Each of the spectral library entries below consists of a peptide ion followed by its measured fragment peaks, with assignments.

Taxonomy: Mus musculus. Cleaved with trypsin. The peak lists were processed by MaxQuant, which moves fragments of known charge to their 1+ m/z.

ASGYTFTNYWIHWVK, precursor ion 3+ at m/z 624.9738
104.053 (I=83); 110.072 (I=93) "imm(H)"; 113.071 (I=139); 120.081 (I=263) "imm(F)"; 129.102 (I=177) "y1-H2O";
130.065 (I=130); 130.086 (I=160) "y1-NH3"; 131.082 (I=435) "a2"; 132.102 (I=60); 136.076 (I=1000) "imm(Y)";
141.066 (I=113) "b2-H2O"; 147.113 (I=290) "y1"; 153.066 (I=51); 159.076 (I=339) "b2"; 159.092 (I=388) "imm(W)";
193.097 (I=282) "int(GY-CO)"; 198.087 (I=219) "b3-H2O"; 216.098 (I=98) "b3"; 221.093 (I=97) "int(GY)"; 221.129 (I=326) "int(TF-CO)";
228.135 (I=66); 237.123 (I=52); 246.180 (I=87) "y2"; 249.123 (I=162) "int(TF)"; 250.121 (I=52);
277.117 (I=75); 290.114 (I=57); 304.130 (I=94) "int(GYT-H2O)"; 322.138 (I=104) "int(GYT)"; 324.145 (I=115) "int(HW)";
329.192 (I=56); 333.155 (I=45); 351.166 (I=163); 366.176 (I=159); 391.163 (I=74);
409.172 (I=51) "int(SGYT)"; 423.211 (I=88) "int(HWV)"; 432.261 (I=225) "y3"; 437.228 (I=103) "int(WIH)"; 442.276 (I=52);
533.307 (I=54); 555.364 (I=45); 566.285 (I=64); 569.322 (I=404) "y4"; 681.422 (I=65);
682.403 (I=283) "y5"; 741.430 (I=359); 752.362 (I=52); 823.402 (I=49); 835.443 (I=158);
854.507 (I=61); 868.483 (I=294) "y6"; 898.441 (I=74); 1021.508 (I=58); 1031.545 (I=164) "y7";
1145.585 (I=126) "y8"; 1146.571 (I=62); 1148.526 (I=61); 1246.635 (I=251) "y9"; 1248.558 (I=75);
1248.617 (I=52); 1249.598 (I=100); 1393.694 (I=175) "y10"; 1494.740 (I=146) "y11"
Certainty: 99%

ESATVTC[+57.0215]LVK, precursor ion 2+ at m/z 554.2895
101.071 (I=30); 102.055 (I=90) "a1"; 110.071 (I=33); 120.081 (I=49); 126.055 (I=90);
129.102 (I=156) "y1-H2O"; 130.086 (I=119) "y1-NH3"; 131.081 (I=30); 133.061 (I=41); 136.076 (I=143);
143.081 (I=36); 145.097 (I=120) "int(AT-CO)"; 147.113 (I=228) "y1"; 155.082 (I=53) "int(AT-H2O)"; 171.076 (I=175);
173.093 (I=78) "int(AT)"; 173.129 (I=131) "int(TV-CO)"; 175.119 (I=58); 181.061 (I=54); 183.150 (I=37);
189.087 (I=133) "a2"; 199.071 (I=216) "b2-H2O"; 199.180 (I=28); 201.123 (I=88) "int(TV)"; 215.139 (I=44);
217.082 (I=86) "b2"; 224.103 (I=100); 234.145 (I=36); 242.113 (I=52); 246.181 (I=113) "y2";
252.098 (I=43); 262.086 (I=85) "int(TC[+57.0215])"; 265.959 (I=30); 270.109 (I=117) "b3-H2O"; 274.122 (I=29) "int(C[+57.0215]L)";
284.161 (I=72); 325.152 (I=30); 339.059 (I=55); 341.056 (I=33); 343.163 (I=51);
353.145 (I=382); 359.266 (I=82) "y3"; 361.154 (I=41) "int(VTC[+57.0215])"; 371.156 (I=224) "b4-H2O"; 375.170 (I=190) "int(TC[+57.0215]L)";
424.218 (I=139); 452.214 (I=86); 470.226 (I=31) "b5-H2O"; 474.238 (I=115) "int(VTC[+57.0215]L)"; 519.298 (I=167) "y4";
557.274 (I=44); 620.344 (I=1000) "y5"; 628.313 (I=33); 719.413 (I=553) "y6"; 802.448 (I=89) "y7-H2O";
820.460 (I=389) "y7"; 824.396 (I=42); 873.488 (I=88) "y8-H2O"; 891.496 (I=260) "y8"; 897.480 (I=113);
978.528 (I=62) "y9"; 994.539 (I=44); 1071.548 (I=32); 1106.638 (I=152)
Certainty: 99%